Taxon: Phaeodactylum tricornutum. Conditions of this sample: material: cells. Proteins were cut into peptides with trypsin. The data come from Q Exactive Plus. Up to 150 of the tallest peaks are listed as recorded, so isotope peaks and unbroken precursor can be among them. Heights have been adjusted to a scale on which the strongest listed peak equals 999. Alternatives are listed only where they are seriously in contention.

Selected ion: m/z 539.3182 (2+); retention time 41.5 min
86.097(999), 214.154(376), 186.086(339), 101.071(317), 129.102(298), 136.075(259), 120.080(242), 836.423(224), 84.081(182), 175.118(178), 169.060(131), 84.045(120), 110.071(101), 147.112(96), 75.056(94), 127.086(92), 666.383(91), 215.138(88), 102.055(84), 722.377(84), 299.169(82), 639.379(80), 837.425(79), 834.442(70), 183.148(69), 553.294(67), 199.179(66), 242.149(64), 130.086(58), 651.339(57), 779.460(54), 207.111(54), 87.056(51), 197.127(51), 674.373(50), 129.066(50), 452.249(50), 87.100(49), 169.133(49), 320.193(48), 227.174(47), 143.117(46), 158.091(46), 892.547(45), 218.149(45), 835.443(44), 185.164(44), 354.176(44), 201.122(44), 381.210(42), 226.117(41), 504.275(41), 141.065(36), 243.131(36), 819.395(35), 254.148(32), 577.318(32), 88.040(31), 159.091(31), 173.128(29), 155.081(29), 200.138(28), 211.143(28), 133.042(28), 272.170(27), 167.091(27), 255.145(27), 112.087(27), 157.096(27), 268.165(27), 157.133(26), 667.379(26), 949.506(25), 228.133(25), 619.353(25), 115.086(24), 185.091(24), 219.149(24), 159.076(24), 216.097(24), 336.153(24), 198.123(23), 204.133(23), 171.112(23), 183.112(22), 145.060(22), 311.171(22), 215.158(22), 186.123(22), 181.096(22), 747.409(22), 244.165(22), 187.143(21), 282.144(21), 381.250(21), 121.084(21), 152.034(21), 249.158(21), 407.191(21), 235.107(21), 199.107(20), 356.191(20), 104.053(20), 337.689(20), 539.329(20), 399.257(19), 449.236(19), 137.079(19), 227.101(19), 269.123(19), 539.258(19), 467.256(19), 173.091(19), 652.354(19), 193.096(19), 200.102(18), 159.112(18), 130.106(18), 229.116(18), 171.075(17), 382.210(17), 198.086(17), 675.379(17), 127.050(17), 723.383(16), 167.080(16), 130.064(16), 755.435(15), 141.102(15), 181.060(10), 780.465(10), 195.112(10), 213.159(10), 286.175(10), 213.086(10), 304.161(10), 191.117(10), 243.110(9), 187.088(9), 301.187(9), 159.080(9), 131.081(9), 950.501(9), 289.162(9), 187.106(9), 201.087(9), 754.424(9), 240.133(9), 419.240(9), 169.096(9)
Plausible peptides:
#1 GQLIITAYAK (confidence 0.99)
Modified residues: none | Share of listed intensity explained: 45% | Cleavages seen: 8 of 9 | From protein: T-complex protein 1 subunit eta (PHATRDRAFT_37131, B7G279) | Neutral mass: 1076.622 Da | Order not fixed by the main ion series: G1-Q2
Annotation: immonium L/I = 86.097, b2 = 186.086, immonium Q = 101.071, y1-H2O = 129.102, immonium Y = 136.075, immonium K-NH3 = 84.081, b2-NH3 = 169.060, immonium Q-NH3 = 84.045, y1 = 147.112, y6 = 666.383, b3 = 299.169, y5 = 553.294, y1-NH3 = 130.086, y7 = 779.460, y4 = 452.249, immonium L/I+i = 87.100, a2 = 158.091, y8 = 892.547, y2 = 218.149, y2-NH3 = 201.122, y3 = 381.210, y2-H2O = 200.138, ITA-H2O internal = 268.165, TAY internal = 336.153, b3-NH3 = 282.144, TAYA internal = 407.191, IITA internal = 399.257, ITAY internal = 449.236, immonium Y+i = 137.079, y1-H2O+i = 130.106, y3+i = 382.210, y7+i = 780.465, ITA internal = 286.175, b2+i = 187.088